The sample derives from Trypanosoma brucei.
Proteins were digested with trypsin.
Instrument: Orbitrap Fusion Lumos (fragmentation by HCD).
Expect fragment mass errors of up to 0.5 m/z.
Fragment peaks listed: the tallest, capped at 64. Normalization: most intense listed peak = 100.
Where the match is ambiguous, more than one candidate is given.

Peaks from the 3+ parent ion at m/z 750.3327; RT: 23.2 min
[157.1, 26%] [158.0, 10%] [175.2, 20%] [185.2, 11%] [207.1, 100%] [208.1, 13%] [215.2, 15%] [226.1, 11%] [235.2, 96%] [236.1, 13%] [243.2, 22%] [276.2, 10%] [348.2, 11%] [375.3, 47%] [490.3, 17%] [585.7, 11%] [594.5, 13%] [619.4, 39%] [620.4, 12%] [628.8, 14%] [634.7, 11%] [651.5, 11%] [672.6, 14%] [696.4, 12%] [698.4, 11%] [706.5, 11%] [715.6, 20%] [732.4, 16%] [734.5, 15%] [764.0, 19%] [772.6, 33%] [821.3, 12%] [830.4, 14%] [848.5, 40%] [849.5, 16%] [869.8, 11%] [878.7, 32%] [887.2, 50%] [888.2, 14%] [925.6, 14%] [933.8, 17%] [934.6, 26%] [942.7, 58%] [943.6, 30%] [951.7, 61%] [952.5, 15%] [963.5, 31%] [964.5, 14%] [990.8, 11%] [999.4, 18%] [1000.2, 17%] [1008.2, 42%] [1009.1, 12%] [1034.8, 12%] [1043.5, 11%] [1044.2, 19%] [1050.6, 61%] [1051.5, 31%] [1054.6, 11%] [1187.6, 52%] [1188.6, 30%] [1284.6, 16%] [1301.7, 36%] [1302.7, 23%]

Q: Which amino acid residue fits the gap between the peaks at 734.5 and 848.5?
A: The two peaks differ by 114.0; this matches asparagine (N), residue mass 114.0.

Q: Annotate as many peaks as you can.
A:
- 175.2: y1
- 207.1: a2
- 235.2: b2
- 276.2: y2
- 348.2: b3
- 375.3: y3
- 490.3: y4
- 594.5: y10(2+)
- 619.4: y5
- 620.4: y5+i
- 651.5: y11(2+)
- 672.6: y17(3+)
- 706.5: b6 or y12-H2O(2+)
- 715.6: y12(2+)
- 734.5: y6
- 772.6: y13(2+)
- 848.5: y7
- 849.5: y7+i
- 887.2: y15(2+)
- 951.7: y16(2+)
- 963.5: y8
- 964.5: y8+i
- 1008.2: y17(2+)
- 1043.5: y18(2+)
- 1050.6: y9
- 1051.5: y9+i
- 1187.6: y10
- 1188.6: y10+i
- 1284.6: y11-NH3
- 1301.7: y11
- 1302.7: y11+i

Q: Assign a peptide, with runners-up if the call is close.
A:
* YAIENDNKNHSDNDEDVTR, secure, 99%

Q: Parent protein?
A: Uncharacterized protein (Tb10.26.0630, Q389K6), residues 153 to 171.

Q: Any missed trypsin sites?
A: Yes: after K8 (1 in all).

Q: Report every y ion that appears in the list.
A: y1, y2, y3, y4, y5, y6, y7, y8, y9, y10, y11, y12, y13, y15, y16, y17 and y18.

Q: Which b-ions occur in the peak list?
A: b2 and b3.